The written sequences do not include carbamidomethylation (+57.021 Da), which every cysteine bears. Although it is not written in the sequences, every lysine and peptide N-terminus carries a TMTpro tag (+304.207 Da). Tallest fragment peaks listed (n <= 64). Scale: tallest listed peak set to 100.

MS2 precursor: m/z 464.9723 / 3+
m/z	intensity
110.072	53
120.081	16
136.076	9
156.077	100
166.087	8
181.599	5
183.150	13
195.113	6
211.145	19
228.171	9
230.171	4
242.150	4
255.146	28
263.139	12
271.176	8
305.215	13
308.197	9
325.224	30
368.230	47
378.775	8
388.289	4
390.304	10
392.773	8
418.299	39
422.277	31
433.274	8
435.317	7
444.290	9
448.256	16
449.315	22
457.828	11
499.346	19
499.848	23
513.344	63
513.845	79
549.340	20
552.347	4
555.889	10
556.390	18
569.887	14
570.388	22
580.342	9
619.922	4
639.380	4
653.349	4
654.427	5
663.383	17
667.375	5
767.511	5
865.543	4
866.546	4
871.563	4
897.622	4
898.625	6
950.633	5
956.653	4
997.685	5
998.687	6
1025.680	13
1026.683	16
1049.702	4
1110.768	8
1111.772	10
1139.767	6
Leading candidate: RPLILQLVH
Match confidence: high
Competing matches: none
Monoisotopic mass: 1391.8937 Da
Precursor mass error: +1.0 ppm
Bond coverage: 5 of 8
Protein: Dynamin-1-like protein (Dnm1l, Q8K1M6)
Protein's organism: Mus musculus
Observed mass: 1391.895 Da
Termini: one end was not made by the enzyme
Assigned peaks: 156.08: y1+ | 513.85: b6++ M+1 | 513.34: b6++ | 110.07: imm H | 368.23: y3+ | 255.15: y2+ | 449.32: b5++ | 1026.68: b6+ M+1 | 569.89: b7++ | 1025.68: b6+ | 305.22: intact tag | 392.77: b4++ | 271.18: b2-NH3++ | 998.69: a6+ M+1 | 997.69: a6+ | 654.43: b3-NH3+ | 767.51: b4-NH3+ | 897.62: b5+

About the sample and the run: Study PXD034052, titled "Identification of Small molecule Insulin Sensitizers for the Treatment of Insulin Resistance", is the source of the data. The material is from Mus musculus. Conditions of this sample: multiplex: pooled TMTpro-16plex channels of mixed experimental conditions. Enzyme used for proteolysis: trypsin. Spectra from Orbitrap Eclipse, fragmentation method HCD.